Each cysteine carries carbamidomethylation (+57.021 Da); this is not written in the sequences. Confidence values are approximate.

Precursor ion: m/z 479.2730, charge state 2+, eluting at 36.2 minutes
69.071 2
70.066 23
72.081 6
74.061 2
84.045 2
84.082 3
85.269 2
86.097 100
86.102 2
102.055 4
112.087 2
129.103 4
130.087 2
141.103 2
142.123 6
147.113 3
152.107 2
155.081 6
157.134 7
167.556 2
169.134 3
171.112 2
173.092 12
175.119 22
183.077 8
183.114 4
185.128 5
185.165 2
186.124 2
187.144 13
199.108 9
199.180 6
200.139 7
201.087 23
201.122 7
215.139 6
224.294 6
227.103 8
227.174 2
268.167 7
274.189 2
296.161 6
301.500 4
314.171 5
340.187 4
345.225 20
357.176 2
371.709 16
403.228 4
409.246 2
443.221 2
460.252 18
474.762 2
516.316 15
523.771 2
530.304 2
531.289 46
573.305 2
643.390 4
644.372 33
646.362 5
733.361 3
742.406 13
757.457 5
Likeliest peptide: EAILAN(deam)AVR (prob. 99%)
Modifications: deamidation on N6
Matched intensity: 62%
Cleavages seen: 7 of 8
Protein: MerR family transcriptional regulator (OGH68_20370, A0ABY6ICW9)
Organism: Streptomyces peucetius
Measured neutral mass: 956.531 Da
Order not fixed by the main ion series: E1-A2
Interpreted peaks: 175.119 [y1] | 274.189 [y2] | 345.225 [y3] | 460.252 [y4] | 531.289 [y5] | 644.372 [y6] | 757.457 [y7] | 201.087 [b2] | 314.171 [b3] | 443.221 [y4-NH3] | 183.077 [b2-H2O] | 296.161 [b3-H2O] | 409.246 [b4-H2O] | 102.055 [a1] | 173.092 [a2] | 157.134 [internal AI-CO] | 171.112 [internal AV] | 185.128 [internal AI] | 199.180 [internal IL-CO] | 227.174 [internal IL] | 357.176 [internal AN(deam)AV] | 72.081 [imm(V)] | 84.045 [imm(E-H2O)] | 86.097 [imm(L/I)] | 112.087 [imm(R-NH3)]

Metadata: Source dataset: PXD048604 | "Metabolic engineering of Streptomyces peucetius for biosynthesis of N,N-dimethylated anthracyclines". The biological material was derived from Streptomyces peucetius subsp. caesius. Proteolysis was carried out with trypsin. Acquisition: HCD on Q Exactive HF.